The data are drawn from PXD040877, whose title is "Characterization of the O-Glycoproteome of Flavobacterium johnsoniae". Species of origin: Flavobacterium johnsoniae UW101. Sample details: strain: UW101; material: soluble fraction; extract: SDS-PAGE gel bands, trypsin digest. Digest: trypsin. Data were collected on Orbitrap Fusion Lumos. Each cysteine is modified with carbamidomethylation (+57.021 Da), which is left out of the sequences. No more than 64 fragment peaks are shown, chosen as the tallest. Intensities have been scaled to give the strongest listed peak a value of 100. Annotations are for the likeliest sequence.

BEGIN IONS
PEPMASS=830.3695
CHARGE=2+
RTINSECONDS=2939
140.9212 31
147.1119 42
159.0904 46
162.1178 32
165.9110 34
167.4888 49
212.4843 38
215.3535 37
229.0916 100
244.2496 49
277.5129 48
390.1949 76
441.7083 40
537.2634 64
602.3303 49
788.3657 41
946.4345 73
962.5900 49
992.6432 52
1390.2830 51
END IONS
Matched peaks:
  147.11 y1
  159.09 imm(W)
  229.09 b2
  390.19 y3
  537.26 y4
Interpretation: NNWDAIFDFFNEK (fairly high)
Modifications: none
Elemental formula: C78H102N18O23
Monoisotopic mass: 1658.7365 Da
Mass error: -7.3 ppm
Protein's organism: Flavobacterium johnsoniae
Neutral mass: 1658.724 Da